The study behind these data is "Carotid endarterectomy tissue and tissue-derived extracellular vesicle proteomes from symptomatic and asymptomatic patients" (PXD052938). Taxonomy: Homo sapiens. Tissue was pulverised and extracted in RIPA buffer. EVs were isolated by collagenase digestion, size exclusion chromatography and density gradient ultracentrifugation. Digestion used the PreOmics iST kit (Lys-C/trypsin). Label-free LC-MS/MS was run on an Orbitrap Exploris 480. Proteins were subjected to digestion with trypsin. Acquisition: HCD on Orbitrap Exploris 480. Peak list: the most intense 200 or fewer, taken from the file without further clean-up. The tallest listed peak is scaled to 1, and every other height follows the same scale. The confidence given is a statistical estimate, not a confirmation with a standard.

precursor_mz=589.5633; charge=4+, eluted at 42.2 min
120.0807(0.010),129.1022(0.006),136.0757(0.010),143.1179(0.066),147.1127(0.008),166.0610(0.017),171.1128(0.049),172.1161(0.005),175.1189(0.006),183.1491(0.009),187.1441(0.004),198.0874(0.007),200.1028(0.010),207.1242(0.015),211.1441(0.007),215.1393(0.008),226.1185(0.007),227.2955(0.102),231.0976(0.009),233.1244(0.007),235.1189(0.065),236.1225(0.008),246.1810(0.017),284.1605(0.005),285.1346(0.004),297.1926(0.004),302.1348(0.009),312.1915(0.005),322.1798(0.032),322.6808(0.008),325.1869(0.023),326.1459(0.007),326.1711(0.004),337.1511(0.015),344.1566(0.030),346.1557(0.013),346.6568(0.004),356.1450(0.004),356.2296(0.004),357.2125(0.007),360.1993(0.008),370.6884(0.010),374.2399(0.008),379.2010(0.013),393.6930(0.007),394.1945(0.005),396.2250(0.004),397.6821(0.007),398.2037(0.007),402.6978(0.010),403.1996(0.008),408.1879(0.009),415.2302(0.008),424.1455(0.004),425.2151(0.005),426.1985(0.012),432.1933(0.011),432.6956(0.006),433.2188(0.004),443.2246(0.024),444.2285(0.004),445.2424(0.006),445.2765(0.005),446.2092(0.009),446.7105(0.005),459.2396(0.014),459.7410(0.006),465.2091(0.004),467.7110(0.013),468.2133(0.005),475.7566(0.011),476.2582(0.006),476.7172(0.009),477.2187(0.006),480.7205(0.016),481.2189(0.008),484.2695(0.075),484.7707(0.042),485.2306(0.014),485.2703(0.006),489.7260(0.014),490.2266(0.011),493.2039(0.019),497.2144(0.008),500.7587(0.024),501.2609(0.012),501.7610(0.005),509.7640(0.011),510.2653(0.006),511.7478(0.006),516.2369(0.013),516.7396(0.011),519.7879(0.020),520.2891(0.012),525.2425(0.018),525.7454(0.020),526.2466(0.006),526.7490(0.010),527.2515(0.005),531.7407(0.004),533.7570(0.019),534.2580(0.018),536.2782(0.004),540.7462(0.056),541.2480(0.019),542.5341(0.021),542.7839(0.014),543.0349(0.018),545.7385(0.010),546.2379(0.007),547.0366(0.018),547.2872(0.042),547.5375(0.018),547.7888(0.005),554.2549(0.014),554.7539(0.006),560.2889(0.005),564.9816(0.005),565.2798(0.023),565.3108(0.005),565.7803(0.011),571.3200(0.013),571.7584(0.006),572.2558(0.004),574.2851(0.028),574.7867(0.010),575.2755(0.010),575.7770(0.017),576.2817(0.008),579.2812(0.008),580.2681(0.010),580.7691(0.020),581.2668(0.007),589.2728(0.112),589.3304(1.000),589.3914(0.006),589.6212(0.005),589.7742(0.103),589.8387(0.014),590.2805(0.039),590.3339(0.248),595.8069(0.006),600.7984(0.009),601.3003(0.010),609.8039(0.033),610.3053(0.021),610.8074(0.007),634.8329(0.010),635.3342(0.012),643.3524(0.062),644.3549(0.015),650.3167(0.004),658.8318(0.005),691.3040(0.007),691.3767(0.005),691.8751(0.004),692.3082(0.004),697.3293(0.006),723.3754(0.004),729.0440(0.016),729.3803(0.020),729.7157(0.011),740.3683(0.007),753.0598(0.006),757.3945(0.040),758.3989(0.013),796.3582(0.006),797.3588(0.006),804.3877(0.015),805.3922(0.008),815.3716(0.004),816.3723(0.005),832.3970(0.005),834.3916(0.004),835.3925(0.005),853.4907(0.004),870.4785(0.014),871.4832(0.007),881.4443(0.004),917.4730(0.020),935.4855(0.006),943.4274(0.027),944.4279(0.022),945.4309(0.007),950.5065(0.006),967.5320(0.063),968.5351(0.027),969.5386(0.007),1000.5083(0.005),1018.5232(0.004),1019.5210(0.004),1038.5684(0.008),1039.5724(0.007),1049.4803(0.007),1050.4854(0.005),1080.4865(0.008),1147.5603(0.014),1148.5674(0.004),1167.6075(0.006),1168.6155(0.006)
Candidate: VAPEEHPTLLTEAPLNPK[Carboxymethyl]ANR (tentative, 40%); alternatively none of these (tentative, 60%)
Observed mass: 2354.224 Da
Interpreted peaks: 484.2695 (y_8++) | 143.1179 (a_2+) | 967.5320 (y_8+) | 643.3524 (y_5+) | 171.1128 (b_2+) | 484.7707 (y_8++ 13C) | 547.2872 (y_19++++ 13C) | 757.3945 (y_6+) | 322.1798 (y_5++) | 968.5351 (y_8+ 13C) | 325.1869 (internal PLN) | 519.7879 (y_9++) | 729.3803 (y_19+++ 13C) | 493.2039 (internal PEEH) | 547.5375 (y_19++++ 13C2) | 547.0366 (y_19++++) | 729.0440 (y_19+++) | 644.3549 (y_5+ 13C) | 870.4785 (y_7+) | 758.3989 (y_6+ 13C) | 379.2010 (y_6++) | 520.2891 (y_9++ 13C) | 635.3342 (y_11++ 13C) | 475.7566 (y_8-NH3++) | 729.7157 (y_19+++ 13C2) | 370.6884 (y_6-NH3++) | 634.8329 (y_11++) | 302.1348 (internal TEA) | 1038.5684 (y_9+) | 360.1993 (y_3+) | 322.6808 (y_5++ 13C) | 398.2037 (internal NPK[Carboxymethyl]) | 969.5386 (y_8+ 13C2) | 691.3040 (internal PEEHPT) | 1039.5724 (y_9+ 13C) | 871.4832 (y_7+ 13C) | 740.3683 (y_6-NH3+) | 476.2582 (y_8-NH3++ 13C) | 1167.6075 (y_10+) | 1168.6155 (y_10+ 13C) | 485.2703 (y_8++ 13C2) | 950.5065 (y_8-NH3+) | 175.1189 (y_1+) | 547.7888 (y_19++++ 13C3) | 565.3108 (y_15+++ 13C) | 691.3767 (y_12++) | 172.1161 (b_2+ 13C) | 564.9816 (y_15+++) | 312.1915 (internal PTL) | 691.8751 (y_12++ 13C) | 356.1450 (internal PEE) | 396.2250 (internal APLN) | 465.2091 (internal EHPT) | 692.3082 (internal PEEHPT 13C)